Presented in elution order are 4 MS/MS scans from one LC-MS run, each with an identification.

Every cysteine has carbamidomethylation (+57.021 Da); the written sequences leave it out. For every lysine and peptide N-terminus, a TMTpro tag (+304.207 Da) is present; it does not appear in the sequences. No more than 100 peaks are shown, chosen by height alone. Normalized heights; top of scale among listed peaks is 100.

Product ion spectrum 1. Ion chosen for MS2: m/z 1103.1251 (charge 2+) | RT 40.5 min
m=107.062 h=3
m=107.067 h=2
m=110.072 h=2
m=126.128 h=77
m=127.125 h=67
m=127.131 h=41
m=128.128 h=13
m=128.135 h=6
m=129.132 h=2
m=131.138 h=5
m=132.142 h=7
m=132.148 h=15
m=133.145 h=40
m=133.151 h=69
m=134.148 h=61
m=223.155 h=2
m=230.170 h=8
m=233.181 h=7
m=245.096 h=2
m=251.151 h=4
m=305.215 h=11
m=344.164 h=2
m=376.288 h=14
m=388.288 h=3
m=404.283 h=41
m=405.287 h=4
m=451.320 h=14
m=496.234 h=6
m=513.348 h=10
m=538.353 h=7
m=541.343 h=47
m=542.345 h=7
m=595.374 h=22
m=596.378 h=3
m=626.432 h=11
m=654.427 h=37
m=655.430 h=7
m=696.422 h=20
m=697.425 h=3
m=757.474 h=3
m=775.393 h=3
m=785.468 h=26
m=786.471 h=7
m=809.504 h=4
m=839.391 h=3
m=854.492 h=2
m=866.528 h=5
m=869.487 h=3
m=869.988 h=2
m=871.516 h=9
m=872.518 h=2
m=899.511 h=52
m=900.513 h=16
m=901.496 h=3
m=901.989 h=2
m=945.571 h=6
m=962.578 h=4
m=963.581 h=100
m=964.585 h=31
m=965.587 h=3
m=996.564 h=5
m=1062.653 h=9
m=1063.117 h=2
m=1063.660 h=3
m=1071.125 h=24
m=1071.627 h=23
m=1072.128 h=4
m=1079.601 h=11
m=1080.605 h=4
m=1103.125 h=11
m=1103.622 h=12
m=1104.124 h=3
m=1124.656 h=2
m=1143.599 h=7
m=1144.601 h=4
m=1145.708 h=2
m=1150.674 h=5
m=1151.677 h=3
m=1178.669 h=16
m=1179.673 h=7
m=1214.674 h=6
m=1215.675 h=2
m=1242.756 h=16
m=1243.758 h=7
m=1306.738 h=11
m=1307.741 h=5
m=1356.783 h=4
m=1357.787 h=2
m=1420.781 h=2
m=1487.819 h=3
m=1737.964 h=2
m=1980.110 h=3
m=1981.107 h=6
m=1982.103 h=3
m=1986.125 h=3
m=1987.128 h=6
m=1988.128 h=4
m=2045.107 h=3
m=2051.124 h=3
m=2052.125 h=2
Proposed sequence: VHLMNPM[Oxidation]VPGLTGSK
Probability: 99%
Molecular formula: C85[13C]14H167N21[15N]4O26S2; Organism: Homo sapiens
Identified fragments:
| m/z | ion |
|---|---|
| 451.320 | y1 |
| 538.353 | y2 |
| 595.374 | y3 |
| 696.422 | y4 |
| 809.504 | y5 |
| 866.528 | y6 |
| 963.581 | y7 |
| 1062.653 | y8 |
| 1306.738 | y10 |
| 1420.781 | y11 |
| 404.283 | b1 |
| 541.343 | b2 |
| 654.427 | b3 |
| 785.468 | b4 |
| 899.511 | b5 |
| 996.564 | b6 |
| 1143.599 | b7 |
| 945.571 | y7-H2O |
| 1356.783 | y11-CH4SO |
| 1487.819 | y12-CH4SO |
| 1737.964 | y14-CH4SO |
| 1079.601 | b7-CH4SO |
| 1178.669 | b8-CH4SO |
| 376.288 | a1 |
| 513.348 | a2 |
| 626.432 | a3 |
| 757.474 | a4 |
| 871.516 | a5 |
| 1071.125 | parent-CH4SO(2+) |
| 1103.125 | parent(2+) |
| 223.155 | internal HL-CO |
| 245.096 | internal PM[Oxidation] |
| 251.151 | internal HL |
| 344.164 | internal PM[Oxidation]V |
| 496.234 | internal HLMN |
| 110.072 | imm. H |
| 305.215 | whole tag |
| 126.128 | reporter |
| 127.125 | reporter |
| 127.131 | reporter |
| 128.128 | reporter |
| 128.135 | reporter |
| 129.132 | reporter |
| 131.138 | reporter |
| 132.142 | reporter |
| 132.148 | reporter |
| 133.145 | reporter |
| 133.151 | reporter |
| 134.148 | reporter |
| 405.287 | b1 iso1 |
| 542.345 | b2 iso1 |
| 596.378 | y3 iso1 |
| 655.430 | b3 iso1 |
| 697.425 | y4 iso1 |
| 786.471 | b4 iso1 |
| 872.518 | a5 iso1 |
| 900.513 | b5 iso1 |
| 964.585 | y7 iso1 |
| 965.587 | y7 iso2 |
| 1063.660 | y8 iso1 |
| 1071.627 | parent-CH4SO(2+) iso1 |
| 1072.128 | parent-CH4SO(2+) iso2 |
| 1080.605 | b7-CH4SO iso1 |
| 1103.622 | parent(2+) iso1 |
| 1104.124 | parent(2+) iso2 |
| 1144.601 | b7 iso1 |
| 1179.673 | b8-CH4SO iso1 |
| 1307.741 | y10 iso1 |
| 1357.787 | y11-CH4SO iso1 |

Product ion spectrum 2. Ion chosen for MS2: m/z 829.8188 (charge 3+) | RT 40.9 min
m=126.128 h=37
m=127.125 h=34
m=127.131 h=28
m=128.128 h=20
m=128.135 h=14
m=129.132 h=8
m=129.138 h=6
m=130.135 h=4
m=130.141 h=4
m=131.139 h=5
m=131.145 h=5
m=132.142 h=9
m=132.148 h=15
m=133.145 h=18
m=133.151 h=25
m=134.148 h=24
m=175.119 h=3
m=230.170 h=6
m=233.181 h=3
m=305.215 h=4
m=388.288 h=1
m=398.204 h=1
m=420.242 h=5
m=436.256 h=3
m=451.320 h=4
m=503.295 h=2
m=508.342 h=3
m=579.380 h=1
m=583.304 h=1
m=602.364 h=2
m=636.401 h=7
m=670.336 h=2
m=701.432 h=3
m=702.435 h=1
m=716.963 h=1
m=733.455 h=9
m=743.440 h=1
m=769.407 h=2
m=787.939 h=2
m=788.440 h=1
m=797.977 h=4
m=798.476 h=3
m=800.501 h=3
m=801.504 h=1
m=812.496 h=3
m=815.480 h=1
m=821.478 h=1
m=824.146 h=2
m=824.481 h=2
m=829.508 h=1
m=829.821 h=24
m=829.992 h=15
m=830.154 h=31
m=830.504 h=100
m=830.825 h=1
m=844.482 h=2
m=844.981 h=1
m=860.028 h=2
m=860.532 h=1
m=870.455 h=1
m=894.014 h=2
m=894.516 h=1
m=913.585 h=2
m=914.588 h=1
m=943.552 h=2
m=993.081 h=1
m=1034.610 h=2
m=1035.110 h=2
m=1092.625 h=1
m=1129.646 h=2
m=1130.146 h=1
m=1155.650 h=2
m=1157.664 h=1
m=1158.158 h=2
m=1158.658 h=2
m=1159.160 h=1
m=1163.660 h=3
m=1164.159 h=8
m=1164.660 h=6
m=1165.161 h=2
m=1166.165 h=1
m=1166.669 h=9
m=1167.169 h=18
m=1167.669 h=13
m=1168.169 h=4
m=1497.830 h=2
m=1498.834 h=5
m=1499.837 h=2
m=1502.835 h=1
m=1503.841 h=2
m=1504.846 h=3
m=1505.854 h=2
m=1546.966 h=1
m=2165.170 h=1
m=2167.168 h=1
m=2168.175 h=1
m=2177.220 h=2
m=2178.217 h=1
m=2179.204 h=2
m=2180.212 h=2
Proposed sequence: DYSVTANSKIVVVTAGVR
Probability: 99%
Molecular formula: C98[13C]14H189N25[15N]4O33; Organism: Homo sapiens
Identified fragments:
| m/z | ion |
|---|---|
| 175.119 | y1 |
| 503.295 | y5 |
| 602.364 | y6 |
| 701.432 | y7 |
| 800.501 | y8 |
| 913.585 | y9 |
| 716.963 | y11(2+) |
| 1546.966 | y12 |
| 860.028 | y14(2+) |
| 1034.610 | y17(2+) |
| 420.242 | b1 |
| 583.304 | b2 |
| 670.336 | b3 |
| 769.407 | b4 |
| 870.455 | b5 |
| 787.939 | b9(2+) |
| 844.482 | b10(2+) |
| 894.014 | b11(2+) |
| 943.552 | b12(2+) |
| 993.081 | b13(2+) |
| 824.146 | parent-NH3(3+) |
| 829.821 | parent(3+) |
| 305.215 | whole tag |
| 126.128 | reporter |
| 127.125 | reporter |
| 127.131 | reporter |
| 128.128 | reporter |
| 128.135 | reporter |
| 129.132 | reporter |
| 129.138 | reporter |
| 130.135 | reporter |
| 130.141 | reporter |
| 131.139 | reporter |
| 131.145 | reporter |
| 132.142 | reporter |
| 132.148 | reporter |
| 133.145 | reporter |
| 133.151 | reporter |
| 134.148 | reporter |
| 702.435 | y7 iso1 |
| 788.440 | b9(2+) iso1 |
| 801.504 | y8 iso1 |
| 824.481 | parent-NH3(3+) iso1 |
| 830.154 | parent(3+) iso1 |
| 844.981 | b10(2+) iso1 |
| 860.532 | y14(2+) iso1 |
| 894.516 | b11(2+) iso1 |
| 914.588 | y9 iso1 |
| 1035.110 | y17(2+) iso1 |

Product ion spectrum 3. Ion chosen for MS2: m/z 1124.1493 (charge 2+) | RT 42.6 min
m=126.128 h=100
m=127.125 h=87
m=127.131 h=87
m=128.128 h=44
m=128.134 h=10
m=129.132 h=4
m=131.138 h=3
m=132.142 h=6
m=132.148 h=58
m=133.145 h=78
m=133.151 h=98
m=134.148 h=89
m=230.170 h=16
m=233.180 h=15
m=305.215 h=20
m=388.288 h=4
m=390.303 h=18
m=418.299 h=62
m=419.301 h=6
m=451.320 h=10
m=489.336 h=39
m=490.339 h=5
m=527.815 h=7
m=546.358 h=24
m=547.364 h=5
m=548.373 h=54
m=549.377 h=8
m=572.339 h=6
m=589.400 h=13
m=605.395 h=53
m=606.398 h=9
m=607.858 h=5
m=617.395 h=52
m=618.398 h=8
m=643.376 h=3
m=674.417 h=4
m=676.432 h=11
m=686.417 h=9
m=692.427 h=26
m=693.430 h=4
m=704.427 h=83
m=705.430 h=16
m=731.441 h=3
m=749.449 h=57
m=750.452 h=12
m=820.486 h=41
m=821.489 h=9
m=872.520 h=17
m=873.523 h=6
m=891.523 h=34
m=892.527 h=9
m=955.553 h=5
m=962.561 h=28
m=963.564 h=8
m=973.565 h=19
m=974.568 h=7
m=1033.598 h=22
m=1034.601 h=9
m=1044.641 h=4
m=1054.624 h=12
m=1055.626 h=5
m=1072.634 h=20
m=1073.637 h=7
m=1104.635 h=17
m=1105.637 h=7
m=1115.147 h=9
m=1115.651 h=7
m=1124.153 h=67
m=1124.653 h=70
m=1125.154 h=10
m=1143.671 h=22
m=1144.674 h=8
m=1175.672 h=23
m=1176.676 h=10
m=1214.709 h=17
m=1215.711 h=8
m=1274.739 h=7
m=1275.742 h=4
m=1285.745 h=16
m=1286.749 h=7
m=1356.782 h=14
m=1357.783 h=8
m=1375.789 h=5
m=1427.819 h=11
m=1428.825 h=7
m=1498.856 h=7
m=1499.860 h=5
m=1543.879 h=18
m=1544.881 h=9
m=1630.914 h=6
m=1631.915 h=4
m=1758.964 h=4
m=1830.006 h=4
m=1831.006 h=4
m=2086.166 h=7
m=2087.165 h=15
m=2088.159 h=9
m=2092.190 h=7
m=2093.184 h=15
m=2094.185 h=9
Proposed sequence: LAGASPATVAAAAAAGSGPK
Probability: 99%
Molecular formula: C86[13C]14H169N23[15N]4O30; Organism: Homo sapiens
Identified fragments:
| m/z | ion |
|---|---|
| 451.320 | y1 |
| 548.373 | y2 |
| 605.395 | y3 |
| 692.427 | y4 |
| 749.449 | y5 |
| 820.486 | y6 |
| 891.523 | y7 |
| 962.561 | y8 |
| 1033.598 | y9 |
| 1104.635 | y10 |
| 1175.672 | y11 |
| 1274.739 | y12 |
| 1375.789 | y13 |
| 1543.879 | y15 |
| 1630.914 | y16 |
| 1758.964 | y18 |
| 1830.006 | y19 |
| 418.299 | b1 |
| 489.336 | b2 |
| 546.358 | b3 |
| 617.395 | b4 |
| 704.427 | b5 |
| 872.520 | b7 |
| 973.565 | b8 |
| 1072.634 | b9 |
| 1143.671 | b10 |
| 1214.709 | b11 |
| 1285.745 | b12 |
| 1356.782 | b13 |
| 1427.819 | b14 |
| 1498.856 | b15 |
| 674.417 | y4-H2O |
| 731.441 | y5-H2O |
| 686.417 | b5-H2O |
| 955.553 | b8-H2O |
| 1054.624 | b9-H2O |
| 390.303 | a1 |
| 589.400 | a4 |
| 676.432 | a5 |
| 1044.641 | a9 |
| 1115.147 | parent-H2O(2+) |
| 1124.153 | parent(2+) |
| 305.215 | whole tag |
| 126.128 | reporter |
| 127.125 | reporter |
| 127.131 | reporter |
| 128.128 | reporter |
| 128.134 | reporter |
| 129.132 | reporter |
| 131.138 | reporter |
| 132.142 | reporter |
| 132.148 | reporter |
| 133.145 | reporter |
| 133.151 | reporter |
| 134.148 | reporter |
| 419.301 | b1 iso1 |
| 490.339 | b2 iso1 |
| 547.364 | b3 iso1 |
| 549.377 | y2 iso1 |
| 606.398 | y3 iso1 |
| 618.398 | b4 iso1 |
| 693.430 | y4 iso1 |
| 705.430 | b5 iso1 |
| 750.452 | y5 iso1 |
| 821.489 | y6 iso1 |
| 873.523 | b7 iso1 |
| 892.527 | y7 iso1 |
| 963.564 | y8 iso1 |
| 974.568 | b8 iso1 |
| 1034.601 | y9 iso1 |
| 1055.626 | b9-H2O iso1 |
| 1073.637 | b9 iso1 |
| 1105.637 | y10 iso1 |
| 1115.651 | parent-H2O(2+) iso1 |
| 1124.653 | parent(2+) iso1 |
| 1125.154 | parent(2+) iso2 |
| 1144.674 | b10 iso1 |
| 1176.676 | y11 iso1 |
| 1215.711 | b11 iso1 |
| 1275.742 | y12 iso1 |
| 1286.749 | b12 iso1 |
| 1357.783 | b13 iso1 |
| 1428.825 | b14 iso1 |
| 1499.860 | b15 iso1 |
| 1544.881 | y15 iso1 |
| 1631.915 | y16 iso1 |
| 1831.006 | y19 iso1 |

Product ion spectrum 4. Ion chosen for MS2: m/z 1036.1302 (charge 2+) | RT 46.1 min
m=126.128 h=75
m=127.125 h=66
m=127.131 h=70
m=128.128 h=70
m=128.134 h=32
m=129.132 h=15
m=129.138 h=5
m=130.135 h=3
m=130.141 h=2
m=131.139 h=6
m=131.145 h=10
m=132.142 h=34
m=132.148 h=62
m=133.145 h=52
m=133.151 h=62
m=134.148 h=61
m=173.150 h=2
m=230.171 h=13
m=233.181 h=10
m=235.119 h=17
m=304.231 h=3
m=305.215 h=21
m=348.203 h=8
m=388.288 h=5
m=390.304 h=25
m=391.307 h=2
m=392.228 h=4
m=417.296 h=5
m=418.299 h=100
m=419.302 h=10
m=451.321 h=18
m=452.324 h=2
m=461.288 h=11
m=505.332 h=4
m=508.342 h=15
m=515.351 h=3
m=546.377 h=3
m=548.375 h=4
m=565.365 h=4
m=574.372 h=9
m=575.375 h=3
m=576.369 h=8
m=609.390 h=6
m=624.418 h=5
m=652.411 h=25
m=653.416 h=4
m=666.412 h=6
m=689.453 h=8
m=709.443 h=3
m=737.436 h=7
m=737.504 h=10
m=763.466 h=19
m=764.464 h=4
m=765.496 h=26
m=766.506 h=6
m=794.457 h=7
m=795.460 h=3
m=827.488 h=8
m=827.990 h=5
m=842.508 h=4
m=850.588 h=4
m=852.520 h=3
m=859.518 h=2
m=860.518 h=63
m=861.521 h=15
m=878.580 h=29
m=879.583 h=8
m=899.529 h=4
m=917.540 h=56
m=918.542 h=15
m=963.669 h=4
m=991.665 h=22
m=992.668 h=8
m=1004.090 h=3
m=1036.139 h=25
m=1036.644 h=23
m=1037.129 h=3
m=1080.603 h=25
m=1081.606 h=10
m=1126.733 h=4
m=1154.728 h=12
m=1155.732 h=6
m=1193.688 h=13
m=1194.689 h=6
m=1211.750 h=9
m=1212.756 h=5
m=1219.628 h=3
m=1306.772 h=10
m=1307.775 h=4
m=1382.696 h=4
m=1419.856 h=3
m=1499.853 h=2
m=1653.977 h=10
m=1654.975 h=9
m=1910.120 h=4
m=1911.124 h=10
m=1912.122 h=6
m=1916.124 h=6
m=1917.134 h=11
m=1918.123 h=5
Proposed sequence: LPHLLLYGPPGTGK
Probability: 99%
Molecular formula: C86[13C]14H161N19[15N]4O23; Organism: Homo sapiens
Identified fragments:
| m/z | ion |
|---|---|
| 451.321 | y1 |
| 508.342 | y2 |
| 609.390 | y3 |
| 666.412 | y4 |
| 763.466 | y5 |
| 860.518 | y6 |
| 917.540 | y7 |
| 1080.603 | y8 |
| 1193.688 | y9 |
| 1306.772 | y10 |
| 1419.856 | y11 |
| 1653.977 | y13 |
| 827.488 | y13(2+) |
| 418.299 | b1 |
| 515.351 | b2 |
| 652.411 | b3 |
| 765.496 | b4 |
| 878.580 | b5 |
| 991.665 | b6 |
| 1154.728 | b7 |
| 1211.750 | b8 |
| 842.508 | y6-H2O |
| 899.529 | y7-H2O |
| 390.304 | a1 |
| 624.418 | a3 |
| 737.504 | a4 |
| 850.588 | a5 |
| 963.669 | a6 |
| 1126.733 | a7 |
| 1036.139 | parent(2+) |
| 235.119 | internal PH |
| 348.203 | internal PHL |
| 461.288 | internal PHLL |
| 574.372 | internal PHLLL |
| 737.436 | internal PHLLLY |
| 305.215 | whole tag |
| 126.128 | reporter |
| 127.125 | reporter |
| 127.131 | reporter |
| 128.128 | reporter |
| 128.134 | reporter |
| 129.132 | reporter |
| 129.138 | reporter |
| 130.135 | reporter |
| 130.141 | reporter |
| 131.139 | reporter |
| 131.145 | reporter |
| 132.142 | reporter |
| 132.148 | reporter |
| 133.145 | reporter |
| 133.151 | reporter |
| 134.148 | reporter |
| 391.307 | a1 iso1 |
| 419.302 | b1 iso1 |
| 452.324 | y1 iso1 |
| 575.375 | internal PHLLL iso1 |
| 653.416 | b3 iso1 |
| 764.464 | y5 iso1 |
| 766.506 | b4 iso1 |
| 827.990 | y13(2+) iso1 |
| 861.521 | y6 iso1 |
| 879.583 | b5 iso1 |
| 918.542 | y7 iso1 |
| 992.668 | b6 iso1 |
| 1036.644 | parent(2+) iso1 |
| 1081.606 | y8 iso1 |
| 1155.732 | b7 iso1 |
| 1194.689 | y9 iso1 |
| 1212.756 | b8 iso1 |
| 1307.775 | y10 iso1 |
| 1654.975 | y13 iso1 |

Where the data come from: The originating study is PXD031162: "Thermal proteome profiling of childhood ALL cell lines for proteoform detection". This one is from Homo sapiens. Sample details: material: cells; health: childhood B cell precursor acute lymphoblastic leukemia; extract: soluble protein after heat treatment; fraction: 56. The enzyme used for digestion was trypsin. Fragmentation by HCD; spectra measured on Q Exactive HF.